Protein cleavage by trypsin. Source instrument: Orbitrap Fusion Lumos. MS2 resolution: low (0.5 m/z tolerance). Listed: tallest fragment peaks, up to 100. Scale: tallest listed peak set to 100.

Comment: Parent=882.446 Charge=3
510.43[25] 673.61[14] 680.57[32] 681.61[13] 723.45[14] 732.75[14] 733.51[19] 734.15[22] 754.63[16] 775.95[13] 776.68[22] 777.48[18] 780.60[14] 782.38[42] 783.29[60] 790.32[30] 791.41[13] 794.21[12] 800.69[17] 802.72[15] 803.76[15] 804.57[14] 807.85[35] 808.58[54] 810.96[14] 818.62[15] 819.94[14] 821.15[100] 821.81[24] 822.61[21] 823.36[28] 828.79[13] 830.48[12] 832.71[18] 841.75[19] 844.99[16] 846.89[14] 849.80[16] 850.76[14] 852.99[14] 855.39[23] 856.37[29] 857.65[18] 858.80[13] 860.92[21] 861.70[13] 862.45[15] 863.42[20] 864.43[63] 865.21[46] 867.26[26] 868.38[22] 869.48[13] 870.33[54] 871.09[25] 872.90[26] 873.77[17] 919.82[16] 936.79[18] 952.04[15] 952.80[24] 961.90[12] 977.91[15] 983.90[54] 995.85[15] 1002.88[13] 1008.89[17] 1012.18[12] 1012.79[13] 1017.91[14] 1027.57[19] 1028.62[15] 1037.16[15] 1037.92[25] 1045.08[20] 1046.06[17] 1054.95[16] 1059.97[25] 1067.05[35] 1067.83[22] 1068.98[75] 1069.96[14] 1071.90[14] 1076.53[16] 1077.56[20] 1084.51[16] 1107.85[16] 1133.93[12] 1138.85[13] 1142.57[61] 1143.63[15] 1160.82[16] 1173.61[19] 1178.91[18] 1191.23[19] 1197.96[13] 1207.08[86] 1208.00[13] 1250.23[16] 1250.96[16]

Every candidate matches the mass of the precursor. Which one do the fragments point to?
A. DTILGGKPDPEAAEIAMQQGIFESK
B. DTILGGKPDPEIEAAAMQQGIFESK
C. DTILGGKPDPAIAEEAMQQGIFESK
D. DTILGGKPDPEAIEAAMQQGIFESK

Select C (DTILGGKPDPAIAEEAMQQGIFESK). Ion types: b and y; matched: 18 for A, 18 for B, 20 for C and 18 for D.

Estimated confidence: 90%
Peak assignments:
1207.08,b23 2+
1068.98,b21 2+
1142.57,b22 2+
983.90,b19 2+
808.58,y7
782.38,b8
680.57,y6
790.32,b16 2+
510.43,y4
1178.91,b12
1250.23,b24 2+
919.82,b18 2+
754.63,b15 2+ or a8
681.61,y6 isotope
1012.18,b20 2+